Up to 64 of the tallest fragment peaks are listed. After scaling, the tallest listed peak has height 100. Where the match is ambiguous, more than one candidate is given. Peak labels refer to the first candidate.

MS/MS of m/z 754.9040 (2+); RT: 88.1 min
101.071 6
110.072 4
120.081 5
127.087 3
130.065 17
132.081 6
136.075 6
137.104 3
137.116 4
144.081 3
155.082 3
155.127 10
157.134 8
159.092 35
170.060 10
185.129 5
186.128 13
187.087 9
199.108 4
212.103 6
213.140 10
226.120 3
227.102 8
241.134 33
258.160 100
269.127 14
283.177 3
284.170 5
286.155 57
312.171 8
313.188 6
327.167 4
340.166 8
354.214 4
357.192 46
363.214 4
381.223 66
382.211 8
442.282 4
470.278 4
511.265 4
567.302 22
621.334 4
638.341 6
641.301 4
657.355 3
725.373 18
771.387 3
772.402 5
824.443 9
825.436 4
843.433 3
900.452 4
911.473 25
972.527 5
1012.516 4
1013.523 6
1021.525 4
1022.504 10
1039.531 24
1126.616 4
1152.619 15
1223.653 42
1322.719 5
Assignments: 101.071 = immonium Q | 137.116 = y(1)-H2O | 155.127 = y(1) | 157.134 = internal AI-CO | 159.092 = immonium W | 185.129 = internal AI | 199.108 = internal PE-CO | 227.102 = internal PE | 258.160 = a(2) | 284.170 = y(2) | 286.155 = b(2) | 313.188 = internal AIQ | 357.192 = b(3) | 363.214 = y(3)-H2O | 381.223 = y(3) | 442.282 = a(4) | 470.278 = b(4) | 511.265 = y(9)-H2O(2+) | 567.302 = y(4) | 638.341 = y(5) | 725.373 = y(6) | 824.443 = y(7) | 911.473 = y(8) | 1021.525 = y(9)-H2O | 1022.504 = y(9)-NH3 | 1039.531 = y(9) | 1152.619 = y(10) | 1223.653 = y(11) | 1322.719 = y(12)
Possible peptides:
* WVAIQSVSAWPEK(+8.01) [99%]
PTMs: a heavy SILAC label on K13
Chemical formula: C65[13C]6H105N15[15N]2O19
Error: +1.3 ppm
Intensity explained: 70%
Cleavages seen: 12 of 12
Neutral mass: 1507.793 Da
Order not fixed by the main ion series: none

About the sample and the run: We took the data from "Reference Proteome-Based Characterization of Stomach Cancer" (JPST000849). This sample is of Homo sapiens origin. The peptides come from proteins digested with trypsin. Spectra were acquired by HCD fragmentation; the instrument was Q Exactive.